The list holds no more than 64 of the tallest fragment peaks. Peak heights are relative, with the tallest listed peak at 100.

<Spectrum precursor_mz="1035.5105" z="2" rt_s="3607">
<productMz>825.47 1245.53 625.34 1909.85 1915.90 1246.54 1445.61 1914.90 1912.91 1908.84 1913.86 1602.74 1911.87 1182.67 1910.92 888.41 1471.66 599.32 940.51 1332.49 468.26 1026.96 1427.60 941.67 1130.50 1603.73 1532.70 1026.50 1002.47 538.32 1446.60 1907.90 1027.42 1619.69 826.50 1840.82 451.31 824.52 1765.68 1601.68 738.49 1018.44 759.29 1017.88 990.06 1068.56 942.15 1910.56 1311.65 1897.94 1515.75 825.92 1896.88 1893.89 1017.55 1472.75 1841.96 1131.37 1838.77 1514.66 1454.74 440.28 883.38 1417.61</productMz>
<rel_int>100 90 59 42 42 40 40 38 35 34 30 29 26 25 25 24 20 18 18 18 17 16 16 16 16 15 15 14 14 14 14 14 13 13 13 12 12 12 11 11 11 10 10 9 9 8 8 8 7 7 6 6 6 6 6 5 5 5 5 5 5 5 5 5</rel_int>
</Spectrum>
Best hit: (tmtpro)-YMC(cam)ENQDSISSK(tmtpro) - 0.99
Mass error: +0.5 ppm
Intensity explained: 61%
Precursor neutral mass: 2069.006 Da
Residues the ladder does not order: none
What each peak is:
ion	m/z
a1	440.28
y1	451.31
b1	468.26
y2	538.32
b2	599.32
y3	625.34
y4	738.49
b3	759.29
y5	825.47
b4	888.41
y6	940.51
b5	1002.47
parent-H2O^2+	1026.50
y7	1068.56
b6	1130.50
b6 iso1	1131.37
y8	1182.67
b7	1245.53
b7 iso1	1246.54
y9	1311.65
b8	1332.49
a9	1417.61
b9-H2O	1427.60
b9	1445.61
b9 iso1	1446.60
y10-NH3	1454.74
y10	1471.66
y10 iso1	1472.75
b10-H2O	1514.66
b10-NH3	1515.75
b10	1532.70
b11-H2O	1601.68
y11	1602.74
y11 iso1	1603.73
b11	1619.69

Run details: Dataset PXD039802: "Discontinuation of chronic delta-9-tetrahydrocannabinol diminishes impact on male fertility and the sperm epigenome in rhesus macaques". Sampled organism(s): Macaca mulatta. Sample conditions: run type: fraction series; material: seminal fluid; mixed conditions: pre-THC, moderate THC, heavy THC and post-discontinuation samples plus pooled reference. Proteins were digested with trypsin. Acquisition instrument: Orbitrap Fusion. Fragment masses are of low resolution, good to about 0.5 m/z.